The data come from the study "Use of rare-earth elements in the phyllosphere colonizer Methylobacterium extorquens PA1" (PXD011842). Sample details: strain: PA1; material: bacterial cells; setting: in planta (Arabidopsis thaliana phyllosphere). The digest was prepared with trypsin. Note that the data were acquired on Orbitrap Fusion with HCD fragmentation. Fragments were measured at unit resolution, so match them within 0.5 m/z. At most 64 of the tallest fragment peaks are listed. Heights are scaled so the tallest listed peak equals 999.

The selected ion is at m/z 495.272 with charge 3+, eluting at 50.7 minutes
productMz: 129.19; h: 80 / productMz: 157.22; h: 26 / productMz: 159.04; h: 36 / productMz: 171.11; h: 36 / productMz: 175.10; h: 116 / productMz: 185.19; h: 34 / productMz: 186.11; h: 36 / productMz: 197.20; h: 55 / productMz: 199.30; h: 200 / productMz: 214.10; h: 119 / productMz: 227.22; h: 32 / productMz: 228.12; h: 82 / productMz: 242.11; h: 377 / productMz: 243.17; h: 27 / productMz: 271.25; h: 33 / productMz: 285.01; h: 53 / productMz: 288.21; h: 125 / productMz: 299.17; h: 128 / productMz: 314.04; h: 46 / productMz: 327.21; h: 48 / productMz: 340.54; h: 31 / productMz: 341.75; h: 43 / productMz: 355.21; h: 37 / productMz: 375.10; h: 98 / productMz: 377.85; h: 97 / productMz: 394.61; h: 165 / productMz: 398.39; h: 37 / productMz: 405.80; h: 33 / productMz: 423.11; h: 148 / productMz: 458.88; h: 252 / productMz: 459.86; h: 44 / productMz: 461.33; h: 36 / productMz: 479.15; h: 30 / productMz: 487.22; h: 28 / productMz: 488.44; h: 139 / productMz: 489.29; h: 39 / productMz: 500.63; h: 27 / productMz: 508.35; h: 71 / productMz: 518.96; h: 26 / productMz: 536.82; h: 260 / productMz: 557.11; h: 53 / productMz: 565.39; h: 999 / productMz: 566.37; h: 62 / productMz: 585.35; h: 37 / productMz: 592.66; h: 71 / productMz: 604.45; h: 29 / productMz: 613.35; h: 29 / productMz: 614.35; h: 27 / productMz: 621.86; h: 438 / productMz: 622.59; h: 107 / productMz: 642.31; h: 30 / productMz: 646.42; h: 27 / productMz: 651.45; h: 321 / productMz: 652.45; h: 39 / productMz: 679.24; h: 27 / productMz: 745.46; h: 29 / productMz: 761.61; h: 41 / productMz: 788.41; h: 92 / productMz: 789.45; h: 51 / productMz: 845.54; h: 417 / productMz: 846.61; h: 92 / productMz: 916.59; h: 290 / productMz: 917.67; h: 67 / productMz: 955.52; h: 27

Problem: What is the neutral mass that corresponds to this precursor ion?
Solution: 1482.794 Da, obtained as 3 × (m/z − 1.00728).

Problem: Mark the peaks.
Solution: b2 (129.19), y1-H2O (157.22), y1 (175.10), a3 (214.10), b3 (242.11), b4 (355.21), y3 (375.10), y7 2+ (423.11), y8 2+ (458.88), y4 (488.44), y4 13C (489.29), y9 2+ (508.35), y10 2+ (536.82), y11 2+ (565.39), y12 2+ (621.86), y5 (651.45), y5 13C (652.45), y6 (788.41), y6 13C (789.45), y7 (845.54), y7 13C (846.61), y8 (916.59), y8 13C (917.67)

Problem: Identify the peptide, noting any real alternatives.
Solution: GAIIGGVAGHYLAER [firm, 99%]

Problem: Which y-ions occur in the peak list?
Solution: y1, y3, y4, y5, y6, y7, y8, y9, y10, y11 and y12.